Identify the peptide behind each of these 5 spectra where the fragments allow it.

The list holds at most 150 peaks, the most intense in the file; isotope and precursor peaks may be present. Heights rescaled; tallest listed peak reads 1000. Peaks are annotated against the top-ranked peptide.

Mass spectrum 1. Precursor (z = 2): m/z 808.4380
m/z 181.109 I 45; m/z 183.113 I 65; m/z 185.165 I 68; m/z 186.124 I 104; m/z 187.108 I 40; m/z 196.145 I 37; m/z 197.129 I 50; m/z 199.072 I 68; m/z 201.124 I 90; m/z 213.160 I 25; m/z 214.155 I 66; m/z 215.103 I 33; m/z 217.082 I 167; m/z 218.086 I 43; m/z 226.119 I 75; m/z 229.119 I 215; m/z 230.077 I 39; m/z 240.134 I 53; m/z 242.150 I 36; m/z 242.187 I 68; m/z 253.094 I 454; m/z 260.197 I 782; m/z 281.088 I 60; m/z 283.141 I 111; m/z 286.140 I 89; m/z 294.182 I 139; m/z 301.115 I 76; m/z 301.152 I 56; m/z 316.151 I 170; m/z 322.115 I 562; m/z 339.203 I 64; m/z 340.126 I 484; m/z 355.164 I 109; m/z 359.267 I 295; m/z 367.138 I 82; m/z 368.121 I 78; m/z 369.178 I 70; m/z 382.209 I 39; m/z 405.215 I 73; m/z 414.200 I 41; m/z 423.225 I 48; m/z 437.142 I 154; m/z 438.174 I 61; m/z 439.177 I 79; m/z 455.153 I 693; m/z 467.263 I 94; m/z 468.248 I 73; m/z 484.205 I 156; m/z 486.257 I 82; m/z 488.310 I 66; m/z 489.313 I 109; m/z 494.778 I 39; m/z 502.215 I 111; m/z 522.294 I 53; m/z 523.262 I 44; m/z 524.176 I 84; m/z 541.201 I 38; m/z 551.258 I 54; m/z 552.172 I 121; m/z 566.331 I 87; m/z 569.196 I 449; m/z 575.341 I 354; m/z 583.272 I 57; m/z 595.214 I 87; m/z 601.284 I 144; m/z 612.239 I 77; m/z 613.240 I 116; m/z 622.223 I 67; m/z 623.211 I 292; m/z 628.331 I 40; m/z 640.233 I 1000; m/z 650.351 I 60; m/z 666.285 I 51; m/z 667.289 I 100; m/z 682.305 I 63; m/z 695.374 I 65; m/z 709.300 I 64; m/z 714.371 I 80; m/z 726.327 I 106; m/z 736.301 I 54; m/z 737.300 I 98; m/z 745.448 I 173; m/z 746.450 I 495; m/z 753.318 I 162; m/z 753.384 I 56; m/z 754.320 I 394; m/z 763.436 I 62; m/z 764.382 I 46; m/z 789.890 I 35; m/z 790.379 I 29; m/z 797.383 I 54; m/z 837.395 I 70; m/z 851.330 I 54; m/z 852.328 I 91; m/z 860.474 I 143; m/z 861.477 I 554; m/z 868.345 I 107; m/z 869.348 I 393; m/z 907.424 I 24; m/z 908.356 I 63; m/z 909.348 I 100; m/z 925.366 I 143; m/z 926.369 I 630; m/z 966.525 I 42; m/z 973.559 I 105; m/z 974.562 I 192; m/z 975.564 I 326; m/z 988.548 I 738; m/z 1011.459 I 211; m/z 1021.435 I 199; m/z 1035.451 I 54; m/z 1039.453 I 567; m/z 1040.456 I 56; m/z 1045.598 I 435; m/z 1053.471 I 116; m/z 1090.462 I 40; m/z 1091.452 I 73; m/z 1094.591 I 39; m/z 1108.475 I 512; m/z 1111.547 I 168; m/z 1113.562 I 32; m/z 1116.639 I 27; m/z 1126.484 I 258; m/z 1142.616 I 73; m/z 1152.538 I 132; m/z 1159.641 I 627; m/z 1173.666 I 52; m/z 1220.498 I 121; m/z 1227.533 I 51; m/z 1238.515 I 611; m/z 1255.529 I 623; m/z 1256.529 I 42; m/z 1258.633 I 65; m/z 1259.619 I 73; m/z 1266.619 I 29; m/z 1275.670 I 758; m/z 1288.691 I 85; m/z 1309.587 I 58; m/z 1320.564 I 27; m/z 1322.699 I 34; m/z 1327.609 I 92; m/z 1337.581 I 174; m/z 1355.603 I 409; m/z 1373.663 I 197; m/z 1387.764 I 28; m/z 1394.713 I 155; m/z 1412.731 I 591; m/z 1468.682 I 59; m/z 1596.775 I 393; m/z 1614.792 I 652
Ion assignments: none made
Candidates, best first: no peptide assigned
Observed mass: 1614.861 Da

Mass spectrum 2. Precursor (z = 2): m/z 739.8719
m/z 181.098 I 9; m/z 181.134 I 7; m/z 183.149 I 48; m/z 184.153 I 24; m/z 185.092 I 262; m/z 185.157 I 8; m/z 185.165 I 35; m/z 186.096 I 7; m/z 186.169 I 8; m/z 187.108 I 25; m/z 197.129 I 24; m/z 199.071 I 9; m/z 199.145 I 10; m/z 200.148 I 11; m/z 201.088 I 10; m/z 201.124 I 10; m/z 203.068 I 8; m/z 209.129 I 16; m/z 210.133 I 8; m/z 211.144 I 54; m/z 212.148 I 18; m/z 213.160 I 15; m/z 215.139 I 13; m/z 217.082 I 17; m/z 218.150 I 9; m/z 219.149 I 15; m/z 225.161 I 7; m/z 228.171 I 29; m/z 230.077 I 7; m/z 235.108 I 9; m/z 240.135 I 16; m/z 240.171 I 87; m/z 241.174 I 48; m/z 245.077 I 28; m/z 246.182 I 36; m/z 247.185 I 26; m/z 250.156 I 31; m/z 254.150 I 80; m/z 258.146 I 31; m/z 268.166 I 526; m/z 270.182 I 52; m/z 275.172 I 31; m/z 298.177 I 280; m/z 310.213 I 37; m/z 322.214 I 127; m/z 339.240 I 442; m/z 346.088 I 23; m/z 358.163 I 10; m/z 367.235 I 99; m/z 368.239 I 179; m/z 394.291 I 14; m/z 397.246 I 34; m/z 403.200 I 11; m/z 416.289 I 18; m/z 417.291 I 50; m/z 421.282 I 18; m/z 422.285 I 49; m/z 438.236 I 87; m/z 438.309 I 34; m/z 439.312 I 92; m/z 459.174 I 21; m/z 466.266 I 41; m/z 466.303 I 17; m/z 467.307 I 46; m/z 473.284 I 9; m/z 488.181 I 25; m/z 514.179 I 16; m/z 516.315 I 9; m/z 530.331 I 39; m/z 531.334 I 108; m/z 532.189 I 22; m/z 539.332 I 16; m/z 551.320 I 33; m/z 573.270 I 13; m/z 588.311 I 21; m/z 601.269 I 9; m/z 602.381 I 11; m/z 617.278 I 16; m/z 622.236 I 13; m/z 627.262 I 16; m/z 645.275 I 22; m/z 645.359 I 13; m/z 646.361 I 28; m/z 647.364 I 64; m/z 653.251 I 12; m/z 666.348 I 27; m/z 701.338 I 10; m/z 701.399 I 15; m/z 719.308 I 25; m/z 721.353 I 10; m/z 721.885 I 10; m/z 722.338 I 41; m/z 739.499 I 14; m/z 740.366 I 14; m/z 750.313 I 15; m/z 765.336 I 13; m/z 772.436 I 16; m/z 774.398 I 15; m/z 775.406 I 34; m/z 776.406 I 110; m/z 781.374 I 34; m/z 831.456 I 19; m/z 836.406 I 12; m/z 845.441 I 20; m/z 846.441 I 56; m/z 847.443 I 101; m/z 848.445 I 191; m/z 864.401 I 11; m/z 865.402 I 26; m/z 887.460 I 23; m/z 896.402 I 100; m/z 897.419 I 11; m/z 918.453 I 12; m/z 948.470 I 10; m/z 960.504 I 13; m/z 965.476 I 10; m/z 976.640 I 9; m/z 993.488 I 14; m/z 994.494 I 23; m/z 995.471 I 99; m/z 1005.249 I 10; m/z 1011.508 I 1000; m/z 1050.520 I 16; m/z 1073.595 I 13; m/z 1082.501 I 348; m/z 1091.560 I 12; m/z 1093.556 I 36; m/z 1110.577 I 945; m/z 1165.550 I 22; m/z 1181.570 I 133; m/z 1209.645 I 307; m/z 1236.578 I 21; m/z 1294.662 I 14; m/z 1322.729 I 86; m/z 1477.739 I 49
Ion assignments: 275.17 y2+ | 438.24 y3+ | 551.32 y4+ | 666.35 y5+ | 781.37 y6+ | 896.40 y7+ | 995.47 y8+ | 1082.50 y9+ | 1181.57 y10+ | 1294.66 y11+ | 185.09 b2+ | 298.18 b3+ | 397.25 b4+ | 258.15 y2-NH3+ | 466.27 b5-H2O+ | 270.18 a3+ | 346.09 internal DDD | 459.17 internal DDDI | 186.10 b2+ isotope
Candidates, best first:
- [Delta:H(2)C(2)]-TGLVSVDDDIYQK - likely, 80%
- something unlisted - long shot, 20%
Observed mass: 1477.729 Da

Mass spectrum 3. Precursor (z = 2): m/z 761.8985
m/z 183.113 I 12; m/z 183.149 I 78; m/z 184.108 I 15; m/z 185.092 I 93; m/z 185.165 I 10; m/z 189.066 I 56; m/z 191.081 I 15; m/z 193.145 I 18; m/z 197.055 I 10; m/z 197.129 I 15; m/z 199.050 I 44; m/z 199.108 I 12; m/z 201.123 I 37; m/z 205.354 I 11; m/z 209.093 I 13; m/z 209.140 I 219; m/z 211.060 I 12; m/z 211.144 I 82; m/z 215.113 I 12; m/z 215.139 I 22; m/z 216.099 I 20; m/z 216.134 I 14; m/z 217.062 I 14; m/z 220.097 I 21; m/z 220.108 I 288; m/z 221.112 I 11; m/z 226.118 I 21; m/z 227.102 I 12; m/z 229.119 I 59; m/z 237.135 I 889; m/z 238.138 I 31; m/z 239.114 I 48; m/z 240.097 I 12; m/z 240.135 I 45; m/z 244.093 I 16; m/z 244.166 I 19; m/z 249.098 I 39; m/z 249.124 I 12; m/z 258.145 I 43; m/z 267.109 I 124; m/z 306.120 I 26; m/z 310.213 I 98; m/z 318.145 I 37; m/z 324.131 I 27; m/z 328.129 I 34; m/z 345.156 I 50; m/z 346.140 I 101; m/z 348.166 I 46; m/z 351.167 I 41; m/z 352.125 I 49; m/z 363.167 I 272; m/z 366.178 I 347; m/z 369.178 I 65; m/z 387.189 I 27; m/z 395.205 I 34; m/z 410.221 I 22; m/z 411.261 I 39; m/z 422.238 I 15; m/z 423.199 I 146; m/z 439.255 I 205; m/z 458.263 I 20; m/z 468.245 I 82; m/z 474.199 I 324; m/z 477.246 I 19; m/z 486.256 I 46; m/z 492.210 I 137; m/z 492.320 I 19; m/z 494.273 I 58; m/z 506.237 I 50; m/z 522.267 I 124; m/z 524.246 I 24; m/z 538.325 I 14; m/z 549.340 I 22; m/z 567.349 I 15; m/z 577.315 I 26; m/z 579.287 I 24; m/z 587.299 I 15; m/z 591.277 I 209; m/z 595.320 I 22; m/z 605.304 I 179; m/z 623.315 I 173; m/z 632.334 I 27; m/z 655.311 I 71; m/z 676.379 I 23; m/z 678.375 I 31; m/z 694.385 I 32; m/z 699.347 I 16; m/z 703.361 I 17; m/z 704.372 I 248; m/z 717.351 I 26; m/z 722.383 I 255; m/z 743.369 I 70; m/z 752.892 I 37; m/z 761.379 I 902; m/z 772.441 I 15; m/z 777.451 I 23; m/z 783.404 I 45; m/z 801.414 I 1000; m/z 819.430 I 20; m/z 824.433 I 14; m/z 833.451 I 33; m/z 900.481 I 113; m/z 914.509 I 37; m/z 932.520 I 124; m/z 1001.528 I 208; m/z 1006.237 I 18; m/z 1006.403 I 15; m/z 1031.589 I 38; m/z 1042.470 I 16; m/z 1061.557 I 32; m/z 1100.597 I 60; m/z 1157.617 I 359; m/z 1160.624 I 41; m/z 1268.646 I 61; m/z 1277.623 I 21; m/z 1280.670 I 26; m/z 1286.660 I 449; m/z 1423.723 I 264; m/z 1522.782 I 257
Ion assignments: 591.28 y4+ | 801.41 y6+ | 900.48 y7+ | 1001.53 y8+ | 1100.60 y9+ | 1157.62 y10+ | 1286.66 y11+ | 1423.72 y12+ | 237.14 b2+ | 366.18 b3+ | 423.20 b4+ | 522.27 b5+ | 623.32 b6+ | 722.38 b7+ | 819.43 b8+ | 410.22 b8++ | 932.52 b9+ | 1061.56 b10+ | 783.40 y6-H2O+ | 1268.65 y11-H2O+ | 703.36 y12-H2O++ | 348.17 b3-H2O+ | 605.30 b6-H2O+ | 914.51 b9-H2O+ | 209.14 a2+ | 395.21 a4+ | 494.27 a5+ | 595.32 a6+ | 694.39 a7+ | 752.89 prec-H2O++ | 1522.78 prec+ | 183.11 internal VT-H2O | 183.15 internal PI-CO | 197.13 internal VP | 201.12 internal VT | 211.14 internal PI | 239.11 internal HE-CO | 240.14 internal GVT-H2O | 249.10 internal HE-H2O | 258.15 internal GVT | 267.11 internal HE | 306.12 internal HEG-H2O | 310.21 internal VPI | 324.13 internal HEG | 387.19 internal EGVT | 411.26 internal TVPI | 439.26 internal VPIE | 655.31 internal PIEEW | 238.14 b2+ isotope
Candidates, best first:
- VHEGVTVPIEEWK - likely, 75%
- something unlisted - long shot, 25%
Observed mass: 1521.782 Da

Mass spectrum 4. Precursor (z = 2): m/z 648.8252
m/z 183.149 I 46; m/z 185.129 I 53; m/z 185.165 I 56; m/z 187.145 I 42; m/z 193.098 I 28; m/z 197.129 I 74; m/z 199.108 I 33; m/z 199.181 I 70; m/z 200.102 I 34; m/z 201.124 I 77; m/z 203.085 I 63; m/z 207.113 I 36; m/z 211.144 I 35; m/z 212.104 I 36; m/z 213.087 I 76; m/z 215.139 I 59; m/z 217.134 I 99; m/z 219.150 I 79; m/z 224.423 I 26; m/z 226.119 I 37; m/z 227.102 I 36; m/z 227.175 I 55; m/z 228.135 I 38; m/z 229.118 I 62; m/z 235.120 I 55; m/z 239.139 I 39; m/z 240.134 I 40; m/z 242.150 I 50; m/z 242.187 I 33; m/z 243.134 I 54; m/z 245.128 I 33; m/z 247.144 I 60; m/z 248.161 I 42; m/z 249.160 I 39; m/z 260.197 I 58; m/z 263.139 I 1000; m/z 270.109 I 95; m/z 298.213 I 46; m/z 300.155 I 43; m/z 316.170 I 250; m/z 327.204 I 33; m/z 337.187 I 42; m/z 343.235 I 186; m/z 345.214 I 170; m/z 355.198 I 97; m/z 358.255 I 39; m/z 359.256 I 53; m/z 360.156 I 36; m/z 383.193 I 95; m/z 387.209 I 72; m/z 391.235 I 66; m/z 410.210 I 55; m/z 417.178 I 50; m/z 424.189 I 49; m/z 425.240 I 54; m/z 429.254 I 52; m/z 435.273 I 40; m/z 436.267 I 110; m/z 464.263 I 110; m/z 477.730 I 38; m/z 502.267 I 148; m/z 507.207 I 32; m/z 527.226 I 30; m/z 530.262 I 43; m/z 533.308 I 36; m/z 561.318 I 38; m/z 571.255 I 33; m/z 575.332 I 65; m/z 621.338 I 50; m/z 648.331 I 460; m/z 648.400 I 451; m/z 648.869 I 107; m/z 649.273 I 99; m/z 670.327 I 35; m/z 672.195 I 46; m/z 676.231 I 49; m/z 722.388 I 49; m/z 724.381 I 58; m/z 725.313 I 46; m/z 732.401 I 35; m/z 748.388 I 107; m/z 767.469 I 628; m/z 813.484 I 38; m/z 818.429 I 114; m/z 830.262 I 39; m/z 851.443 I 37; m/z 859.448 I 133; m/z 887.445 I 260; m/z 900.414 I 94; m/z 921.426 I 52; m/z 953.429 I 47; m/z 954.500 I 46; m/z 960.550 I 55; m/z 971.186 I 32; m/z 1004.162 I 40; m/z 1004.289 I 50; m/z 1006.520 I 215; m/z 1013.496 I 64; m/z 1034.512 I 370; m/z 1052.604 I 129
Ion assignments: 263.14 y2+ | 410.21 y3+ | 327.20 b3+ | 464.26 b4+ | 561.32 b5+ | 724.38 b6+ | 887.45 b7+ | 1034.51 b8+ | 245.13 y2-H2O+ | 185.17 a2+ | 436.27 a4+ | 859.45 a7+ | 1006.52 a8+ | 424.19 internal PYY | 571.26 internal PYYF
Candidates, best first:
- VINHPYYFPF - near certain, 99%
Mass error: +1.5 ppm; Source protein: Transcription elongation factor SPT6 (SPT6, P23615); Observed mass: 1295.636 Da

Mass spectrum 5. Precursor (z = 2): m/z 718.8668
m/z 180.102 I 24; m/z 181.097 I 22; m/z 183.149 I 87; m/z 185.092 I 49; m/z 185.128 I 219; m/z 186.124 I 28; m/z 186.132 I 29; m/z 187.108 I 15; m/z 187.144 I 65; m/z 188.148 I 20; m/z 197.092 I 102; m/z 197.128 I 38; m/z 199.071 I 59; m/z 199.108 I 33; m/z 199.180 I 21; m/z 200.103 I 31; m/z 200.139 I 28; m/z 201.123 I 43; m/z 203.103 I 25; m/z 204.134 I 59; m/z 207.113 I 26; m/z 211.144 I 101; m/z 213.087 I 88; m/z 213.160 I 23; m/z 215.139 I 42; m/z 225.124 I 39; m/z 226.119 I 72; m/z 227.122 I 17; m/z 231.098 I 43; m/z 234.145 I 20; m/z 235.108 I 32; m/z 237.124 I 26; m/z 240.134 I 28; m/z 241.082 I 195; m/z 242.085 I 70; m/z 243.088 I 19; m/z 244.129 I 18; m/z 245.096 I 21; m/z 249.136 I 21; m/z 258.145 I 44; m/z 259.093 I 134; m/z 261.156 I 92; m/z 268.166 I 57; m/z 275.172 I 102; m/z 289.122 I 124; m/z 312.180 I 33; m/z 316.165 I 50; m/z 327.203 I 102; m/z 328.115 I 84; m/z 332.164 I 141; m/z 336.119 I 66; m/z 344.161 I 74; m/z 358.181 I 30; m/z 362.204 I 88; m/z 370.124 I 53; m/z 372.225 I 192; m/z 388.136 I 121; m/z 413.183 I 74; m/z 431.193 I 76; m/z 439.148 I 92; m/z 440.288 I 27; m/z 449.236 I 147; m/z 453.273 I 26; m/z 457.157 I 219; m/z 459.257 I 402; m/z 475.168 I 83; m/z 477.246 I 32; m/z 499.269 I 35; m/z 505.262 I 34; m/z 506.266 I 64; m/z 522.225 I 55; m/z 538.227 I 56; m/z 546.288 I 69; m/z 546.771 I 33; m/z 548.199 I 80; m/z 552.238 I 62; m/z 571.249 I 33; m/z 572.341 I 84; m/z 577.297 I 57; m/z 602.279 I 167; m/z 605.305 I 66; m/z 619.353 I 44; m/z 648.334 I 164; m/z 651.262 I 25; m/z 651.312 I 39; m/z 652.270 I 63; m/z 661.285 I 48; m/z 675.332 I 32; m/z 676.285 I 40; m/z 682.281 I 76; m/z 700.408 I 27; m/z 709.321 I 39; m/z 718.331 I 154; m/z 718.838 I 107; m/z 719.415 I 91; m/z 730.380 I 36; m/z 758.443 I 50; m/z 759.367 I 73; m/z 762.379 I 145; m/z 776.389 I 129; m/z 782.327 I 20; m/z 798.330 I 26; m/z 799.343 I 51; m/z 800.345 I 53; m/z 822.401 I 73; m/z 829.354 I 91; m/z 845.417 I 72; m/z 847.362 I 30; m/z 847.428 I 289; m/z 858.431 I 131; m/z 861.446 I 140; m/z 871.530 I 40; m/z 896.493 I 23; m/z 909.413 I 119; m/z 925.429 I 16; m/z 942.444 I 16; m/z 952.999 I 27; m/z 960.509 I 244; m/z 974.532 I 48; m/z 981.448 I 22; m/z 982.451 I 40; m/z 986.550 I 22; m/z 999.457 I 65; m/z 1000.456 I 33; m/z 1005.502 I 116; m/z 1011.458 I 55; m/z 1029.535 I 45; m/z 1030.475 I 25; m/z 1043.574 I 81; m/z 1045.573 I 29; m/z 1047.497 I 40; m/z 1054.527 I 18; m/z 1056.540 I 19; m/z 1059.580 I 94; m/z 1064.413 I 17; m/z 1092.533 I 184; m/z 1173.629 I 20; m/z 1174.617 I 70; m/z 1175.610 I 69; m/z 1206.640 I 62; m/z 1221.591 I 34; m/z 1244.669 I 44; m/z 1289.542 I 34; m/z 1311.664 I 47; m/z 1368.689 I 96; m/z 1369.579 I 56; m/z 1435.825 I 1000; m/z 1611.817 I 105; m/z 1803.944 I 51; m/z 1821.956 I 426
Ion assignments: 261.16 y2+ | 362.20 y3+ | 459.26 y4+ | 572.34 y5+ | 758.44 y7+ | 871.53 y8+ | 986.55 y9+ | 1043.57 y10+ | 1206.64 y11+ | 231.10 b2+ | 244.13 y2-NH3+ | 327.20 y6-H2O++ | 213.09 b2-H2O+ | 548.20 b5-H2O+ | 661.29 b6-H2O+ | 203.10 a2+
Candidates, best first:
- ETYGDLSVLPTKN - very likely, 90%
Mass error: -0.3 ppm; Source protein: Pyruvate carboxylase 2 (PYC2, P32327); Observed mass: 1435.719 Da

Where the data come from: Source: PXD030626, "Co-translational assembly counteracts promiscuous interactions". The sample derives from Saccharomyces cerevisiae. Protease used: trypsin. MS used: Orbitrap Fusion Lumos. Multiply charged fragments may be listed at their singly charged m/z, since the data were charge-deconvoluted.